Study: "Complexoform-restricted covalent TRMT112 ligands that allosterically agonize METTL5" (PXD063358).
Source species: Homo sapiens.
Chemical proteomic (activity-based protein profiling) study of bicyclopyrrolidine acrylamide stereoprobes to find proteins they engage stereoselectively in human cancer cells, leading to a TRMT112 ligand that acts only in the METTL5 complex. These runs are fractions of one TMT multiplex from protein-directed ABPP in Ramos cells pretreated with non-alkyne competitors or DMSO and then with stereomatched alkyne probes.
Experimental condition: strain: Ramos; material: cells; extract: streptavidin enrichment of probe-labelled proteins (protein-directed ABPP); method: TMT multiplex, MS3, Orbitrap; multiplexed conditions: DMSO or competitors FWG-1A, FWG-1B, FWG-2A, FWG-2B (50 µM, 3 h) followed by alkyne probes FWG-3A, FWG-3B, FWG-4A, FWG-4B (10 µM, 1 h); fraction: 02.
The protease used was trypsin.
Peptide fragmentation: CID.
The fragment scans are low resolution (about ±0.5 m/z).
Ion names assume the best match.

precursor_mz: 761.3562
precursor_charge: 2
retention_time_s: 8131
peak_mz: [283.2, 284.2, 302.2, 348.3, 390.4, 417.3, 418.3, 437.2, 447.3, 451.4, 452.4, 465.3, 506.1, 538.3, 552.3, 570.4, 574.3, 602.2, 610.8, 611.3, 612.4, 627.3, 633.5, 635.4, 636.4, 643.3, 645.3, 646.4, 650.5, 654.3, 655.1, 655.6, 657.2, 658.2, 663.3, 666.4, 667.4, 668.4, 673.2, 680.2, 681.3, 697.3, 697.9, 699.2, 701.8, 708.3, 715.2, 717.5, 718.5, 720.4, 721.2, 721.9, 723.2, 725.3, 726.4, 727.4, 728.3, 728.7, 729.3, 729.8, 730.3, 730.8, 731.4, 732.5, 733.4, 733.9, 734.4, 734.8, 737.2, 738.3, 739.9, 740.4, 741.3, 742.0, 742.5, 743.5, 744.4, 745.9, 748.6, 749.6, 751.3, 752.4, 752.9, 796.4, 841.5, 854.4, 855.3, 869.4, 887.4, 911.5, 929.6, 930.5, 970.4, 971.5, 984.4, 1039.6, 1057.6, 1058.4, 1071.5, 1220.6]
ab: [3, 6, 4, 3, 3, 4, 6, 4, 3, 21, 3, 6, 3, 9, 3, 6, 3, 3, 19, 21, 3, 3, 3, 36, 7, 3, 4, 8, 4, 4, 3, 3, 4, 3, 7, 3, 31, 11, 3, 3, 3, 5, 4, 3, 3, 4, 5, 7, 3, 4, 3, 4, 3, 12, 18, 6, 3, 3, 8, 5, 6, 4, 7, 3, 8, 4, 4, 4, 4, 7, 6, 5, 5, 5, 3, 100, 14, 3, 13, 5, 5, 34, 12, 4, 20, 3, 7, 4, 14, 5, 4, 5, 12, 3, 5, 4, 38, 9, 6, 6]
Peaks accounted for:
451.4: y1
611.3: y2
726.4: y3
841.5: y4
970.4: y5
1057.6: y6
1220.6: y7
610.8: y7^2
667.4: y8^2
302.2: b3
465.3: b4
552.3: b5
681.3: b6
796.4: b7
911.5: b8
1071.5: b9
1039.6: y6-H2O
284.2: b3-H2O
447.3: b4-H2O
663.3: b6-H2O
437.2: a4
752.4: p-H2O^2
452.4: y1+i
612.4: y2+i
727.4: y3+i
971.5: y5+i
1058.4: y6+i
Suggested sequence: TSLYSEDDC(+57.02)K(+304.21) (near certain, 99%)
Molecular formula: C57[13C]7H101N13[15N]2O25S
Share of listed intensity explained: 38%
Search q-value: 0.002
Protein: Acetyl-CoA carboxylase 2 (ACACB, O00763)
Residues: 1404-1413
Precursor neutral mass: 1520.698 Da
Stretches of unproven order: T1-S2